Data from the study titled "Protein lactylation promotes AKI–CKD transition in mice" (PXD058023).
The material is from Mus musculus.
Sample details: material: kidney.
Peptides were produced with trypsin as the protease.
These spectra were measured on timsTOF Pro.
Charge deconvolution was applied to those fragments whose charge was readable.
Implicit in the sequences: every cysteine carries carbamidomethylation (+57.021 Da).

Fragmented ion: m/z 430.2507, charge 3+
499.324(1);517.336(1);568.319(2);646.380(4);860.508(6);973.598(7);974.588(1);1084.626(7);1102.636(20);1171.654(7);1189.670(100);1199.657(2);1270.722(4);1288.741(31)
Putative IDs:
1. VSELK(+86.04)EELKK (90%)
Mods: hydroxyisobutyrylation on K5 | Calculated monoisotopic mass: 1287.7286 Da | Bonds covered: 6 of 9 | Protein's organism: Mus musculus | Precursor neutral mass: 1287.730 Da | Residues the ladder does not order: E7-K10
Peak labels: y4-H2O = 499.324 | y4 = 517.336 | y5 = 646.380 | y6 = 860.508 | y7 = 973.598 | y8-H2O = 1084.626 | y8 = 1102.636 | y9-H2O = 1171.654 | y9 = 1189.670 | precursor = 1288.741